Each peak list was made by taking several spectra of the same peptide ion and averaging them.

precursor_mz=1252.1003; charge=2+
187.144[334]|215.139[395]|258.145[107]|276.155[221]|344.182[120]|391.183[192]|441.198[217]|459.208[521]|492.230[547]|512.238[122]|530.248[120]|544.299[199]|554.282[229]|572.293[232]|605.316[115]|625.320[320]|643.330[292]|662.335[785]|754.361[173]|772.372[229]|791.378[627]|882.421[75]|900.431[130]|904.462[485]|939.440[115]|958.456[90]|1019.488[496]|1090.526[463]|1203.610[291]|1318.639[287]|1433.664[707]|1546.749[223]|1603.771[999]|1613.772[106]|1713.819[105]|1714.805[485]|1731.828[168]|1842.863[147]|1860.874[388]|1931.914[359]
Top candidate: TLEDLAEQGIDDLADIEGLTDEK [99%]
Modifications: none
Elemental formula: C105H171N25O45
Bonds covered: 20 of 22
Residues the ladder does not order: T1-L2, E22-K23
Matched peaks:
187.144[334] <a2>|215.139[395] <b2>|258.145[107] <y2-H2O>|276.155[221] <y2>|344.182[120] <b3>|391.183[192] <y3>|441.198[217] <b4-H2O>|459.208[521] <b4>|492.230[547] <y4>|512.238[122] <?>|530.248[120] <?>|544.299[199] <a5>|554.282[229] <b5-H2O>|572.293[232] <b5>|605.316[115] <y5>|625.320[320] <b6-H2O>|643.330[292] <b6>|662.335[785] <y6>|754.361[173] <b7-H2O>|772.372[229] <b7>|791.378[627] <y7>|882.421[75] <b8-H2O>|900.431[130] <b8>|904.462[485] <y8>|939.440[115] <b9-H2O>|958.456[90] <?>|1019.488[496] <y9>|1090.526[463] <y10>|1203.610[291] <y11>|1318.639[287] <y12>|1433.664[707] <y13>|1546.749[223] <y14>|1603.771[999] <y15>|1613.772[106] <?>|1713.819[105] <y16-H2O>|1714.805[485] <y16-NH3>|1731.828[168] <y16>|1842.863[147] <y17-H2O>|1860.874[388] <y17>|1931.914[359] <y18>

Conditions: Taxon: Escherichia coli. Fragmentation = HCD.